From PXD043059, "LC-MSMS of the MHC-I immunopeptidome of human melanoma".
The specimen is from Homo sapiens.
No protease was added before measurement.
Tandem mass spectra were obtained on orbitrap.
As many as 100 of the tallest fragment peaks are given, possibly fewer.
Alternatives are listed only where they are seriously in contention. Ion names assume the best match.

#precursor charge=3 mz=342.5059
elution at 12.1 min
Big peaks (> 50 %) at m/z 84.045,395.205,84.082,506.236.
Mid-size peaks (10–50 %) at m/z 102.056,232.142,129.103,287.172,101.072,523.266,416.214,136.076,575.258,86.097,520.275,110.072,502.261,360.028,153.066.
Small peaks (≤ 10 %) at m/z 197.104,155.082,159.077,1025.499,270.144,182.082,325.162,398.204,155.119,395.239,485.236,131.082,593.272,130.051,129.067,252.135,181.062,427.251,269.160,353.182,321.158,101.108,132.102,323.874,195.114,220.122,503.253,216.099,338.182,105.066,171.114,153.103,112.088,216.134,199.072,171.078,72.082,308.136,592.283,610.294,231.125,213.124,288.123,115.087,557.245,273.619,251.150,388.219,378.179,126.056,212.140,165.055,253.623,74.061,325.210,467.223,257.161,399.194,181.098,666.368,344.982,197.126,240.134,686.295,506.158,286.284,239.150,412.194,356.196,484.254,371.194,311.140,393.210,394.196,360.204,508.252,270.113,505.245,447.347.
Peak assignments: 182.082 y1, 338.182 y2, 395.205 y3, 523.266 y4, 610.294 y5, 216.134 b2, 287.172 b3, 416.214 b4, 503.253 b5, 321.158 y2-NH3, 378.179 y3-NH3, 506.236 y4-NH3, 253.623 y4-NH3 2+, 592.283 y5-H2O, 593.272 y5-NH3, 269.160 b3-H2O, 270.144 b3-NH3, 398.204 b4-H2O, 399.194 b4-NH3, 485.236 b5-H2O, 101.108 a1, 388.219 a4, 1025.499 parent, 84.045 immonium E-H2O, 84.082 immonium K-NH3, 101.072 immonium Q, 102.056 immonium E, 112.088 immonium R-NH3, 136.076 immonium Y
Shortlist:
* KSAESQGRY, probability 99%
Modified residues: none
Elemental formula: C42H68N14O16
Theoretical neutral mass: 1024.4938 Da
Precursor mass error: +2.0 ppm
Cleavages seen: 7 of 8
Taxon: Homo sapiens
Neutral mass: 1024.496 Da
Order not shown by the fragments: K1-S2